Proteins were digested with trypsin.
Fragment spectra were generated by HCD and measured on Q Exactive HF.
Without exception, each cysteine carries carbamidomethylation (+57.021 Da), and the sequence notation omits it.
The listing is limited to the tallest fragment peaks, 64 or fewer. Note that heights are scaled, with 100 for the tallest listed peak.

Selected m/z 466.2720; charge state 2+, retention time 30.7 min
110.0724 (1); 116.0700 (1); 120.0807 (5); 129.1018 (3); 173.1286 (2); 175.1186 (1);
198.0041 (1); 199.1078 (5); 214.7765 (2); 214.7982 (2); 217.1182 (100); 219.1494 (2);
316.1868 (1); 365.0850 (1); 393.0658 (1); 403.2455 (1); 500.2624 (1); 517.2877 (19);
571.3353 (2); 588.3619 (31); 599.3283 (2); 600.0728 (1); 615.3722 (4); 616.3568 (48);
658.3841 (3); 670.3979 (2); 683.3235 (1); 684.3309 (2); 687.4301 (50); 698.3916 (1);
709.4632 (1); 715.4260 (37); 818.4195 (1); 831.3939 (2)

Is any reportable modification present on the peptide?
Modifications to report: none.

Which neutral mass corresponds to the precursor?
It is 930.529 Da, since (m/z − 1.00728) × 2 gives that value.

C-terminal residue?
The residue is threonine (T).

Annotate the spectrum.
217.1182 y2 | 316.1868 y3 | 403.2455 b3 | 517.2877 b4 | 616.3568 b5 | 715.4260 b6 | 199.1078 y2-H2O | 500.2624 b4-NH3 | 599.3283 b5-NH3 | 698.3916 b6-NH3 | 588.3619 a5 | 687.4301 a6 | 120.0807 F immonium

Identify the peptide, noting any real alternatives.
RFVNVVPT
Probability correct: 0.98
Alternatives: none

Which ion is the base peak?
m/z 217.1182 is labelled y2, which refers to the last 2 residues (PT), charge 1+.

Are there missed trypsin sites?
Yes; the enzyme missed 1, after R1.

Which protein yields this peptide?
Ubiquitin-like FUBI-ribosomal protein eS30 fusion protein (FAU, P62861), residues 115 to 122.